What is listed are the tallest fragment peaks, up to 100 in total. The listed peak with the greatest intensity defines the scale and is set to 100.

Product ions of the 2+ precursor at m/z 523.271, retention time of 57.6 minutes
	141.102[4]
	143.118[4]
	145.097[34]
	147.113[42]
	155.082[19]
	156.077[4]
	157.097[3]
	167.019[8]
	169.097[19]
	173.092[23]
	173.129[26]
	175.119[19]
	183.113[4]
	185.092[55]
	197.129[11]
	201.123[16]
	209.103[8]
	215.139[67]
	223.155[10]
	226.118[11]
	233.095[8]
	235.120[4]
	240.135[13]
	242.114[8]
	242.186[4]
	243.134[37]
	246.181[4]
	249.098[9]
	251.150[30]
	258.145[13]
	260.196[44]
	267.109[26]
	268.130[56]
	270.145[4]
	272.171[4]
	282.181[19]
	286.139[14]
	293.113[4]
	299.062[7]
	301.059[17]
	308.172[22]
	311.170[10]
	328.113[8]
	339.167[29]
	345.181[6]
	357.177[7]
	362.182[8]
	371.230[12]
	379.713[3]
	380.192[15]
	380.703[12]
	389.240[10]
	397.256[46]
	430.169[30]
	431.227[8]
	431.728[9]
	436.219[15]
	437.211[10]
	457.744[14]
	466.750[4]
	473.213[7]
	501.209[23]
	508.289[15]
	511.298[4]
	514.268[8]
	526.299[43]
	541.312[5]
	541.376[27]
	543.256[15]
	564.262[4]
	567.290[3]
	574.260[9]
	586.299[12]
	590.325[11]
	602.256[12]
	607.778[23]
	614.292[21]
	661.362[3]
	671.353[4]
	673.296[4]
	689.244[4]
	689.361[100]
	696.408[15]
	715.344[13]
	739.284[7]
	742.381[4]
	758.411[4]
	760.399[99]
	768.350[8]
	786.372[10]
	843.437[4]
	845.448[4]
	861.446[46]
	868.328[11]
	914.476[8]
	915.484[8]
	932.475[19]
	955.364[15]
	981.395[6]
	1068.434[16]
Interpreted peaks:
689.361,y5
760.399,y6
268.130,b3-H2O
185.092,b2
397.256,y3
861.446,y7
260.196,y2
526.299,y4
147.113,y1
145.097,int AT-CO
430.169,int YEH
251.150,int HL
339.167,b4-H2O
267.109,int EH
501.209,int AYEH
173.092,int AT
932.475,y8
155.082,int AT-H2O
380.192,int EHL
543.256,int YEHL
508.289,y4-H2O
457.744,y8-H2O++
286.139,b3
258.145,a3
380.703,y6++
223.155,int HL-CO
431.728,y7++ 13C
249.098,int EH-H2O
431.227,y7++
514.268,prec-H2O++
915.484,y8-H2O 13C
362.182,int EHL-H2O
914.476,y8-H2O
357.177,b4
345.181,y5++
242.186,y2-H2O
671.353,y5-H2O
843.437,y7-H2O
466.750,y8++
293.113,int YE
742.381,y6-H2O
157.097,a2
Top hit: (ac)-AATAYEHLK (confident)
Matched intensity: 59%; Bond coverage: 8 of 8; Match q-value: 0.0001; Precursor neutral mass: 1044.527 Da; Residues whose order the peaks leave open: none

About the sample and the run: This sample is of Rattus norvegicus origin. Experimental condition: material: beta cell line (insulinoma cells); extract: anti-FLAG co-immunoprecipitate, on-bead tryptic digest. Proteins were proteolysed with trypsin. The fragmentation method was HCD, and the measurements were made on Q Exactive.